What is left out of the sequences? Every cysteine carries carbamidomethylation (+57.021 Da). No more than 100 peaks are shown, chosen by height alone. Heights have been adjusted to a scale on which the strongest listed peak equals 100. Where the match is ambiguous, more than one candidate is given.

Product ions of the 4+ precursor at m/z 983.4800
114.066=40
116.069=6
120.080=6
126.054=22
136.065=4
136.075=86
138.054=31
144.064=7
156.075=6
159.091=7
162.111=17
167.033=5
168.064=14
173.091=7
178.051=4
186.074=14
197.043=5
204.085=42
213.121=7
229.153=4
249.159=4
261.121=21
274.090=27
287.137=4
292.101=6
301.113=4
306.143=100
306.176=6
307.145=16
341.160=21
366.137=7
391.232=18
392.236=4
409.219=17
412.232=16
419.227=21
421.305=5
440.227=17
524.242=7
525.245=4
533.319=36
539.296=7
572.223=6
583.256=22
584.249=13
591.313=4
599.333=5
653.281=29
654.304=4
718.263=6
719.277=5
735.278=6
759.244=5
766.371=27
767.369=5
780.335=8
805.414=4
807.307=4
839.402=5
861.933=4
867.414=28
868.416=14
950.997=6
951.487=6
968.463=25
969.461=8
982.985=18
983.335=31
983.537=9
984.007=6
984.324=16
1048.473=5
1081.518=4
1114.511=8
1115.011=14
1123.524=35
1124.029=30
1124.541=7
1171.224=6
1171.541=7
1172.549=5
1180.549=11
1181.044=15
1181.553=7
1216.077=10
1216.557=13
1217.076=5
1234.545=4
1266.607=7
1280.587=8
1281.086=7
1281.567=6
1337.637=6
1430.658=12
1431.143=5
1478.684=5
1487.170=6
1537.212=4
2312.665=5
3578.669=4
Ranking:
  AAYIPGWVVNGEIEANPPRPEIDEDTQTTLEDFSR via the M+1 peak | 75%
  AAYIPGWVVN(+0.98)GEIEANPPRPEIDEDTQTTLEDFSR | 10%
Measured neutral mass: 3929.891 Da (M+1 peak)
Labelled peaks, assuming the first: imm F 120.080 | imm Y 136.075 | imm W 159.091 | internal NGE 301.113 | b3 306.143 | b3 13C 307.145 | internal PGW 341.160 | a4 391.232 | a4 13C 392.236 | y3 409.219 | b4 419.227 | internal PGWV 440.227 | y4 524.242 | y4 13C 525.245 | internal PGWVV 539.296 | internal PEIDE 584.249 | y5 653.281 | y6 766.371 | y6 13C 767.369 | y7 867.414 | y7 13C 868.416 | y8 968.463 | y8 13C 969.461 | y19-18(2+) 1114.511 | y19-17(2+) 1115.011 | y19(2+) 1123.524 | y19(2+) 13C 1124.029 | y31(3+) 1171.224 | y20-18(2+) 1171.541 | y20(2+) 1180.549 | y20(2+) 13C 1181.044 | y20(2+) 13C2 1181.553 | y21(2+) 1216.077 | y22(2+) 1280.587 | y22(2+) 13C 1281.086 | y26-17(2+) 1478.684 | y26(2+) 1487.170

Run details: Sample species: Homo sapiens. Urine ultrafiltration separating proteins (retentate, digested) from endogenous peptides (filtrate); each fractionated into pooled fractions (3-5, 6, 7-9); LC-MS/MS on Q Exactive, duplicate injections. Recorded for this sample: material: urine; clinical group: healthy; extract: endogenous peptide fraction (ultrafiltrate); fraction: fraction 6; method: LC-MS/MS, Q Exactive. Precursor fragmentation: HCD.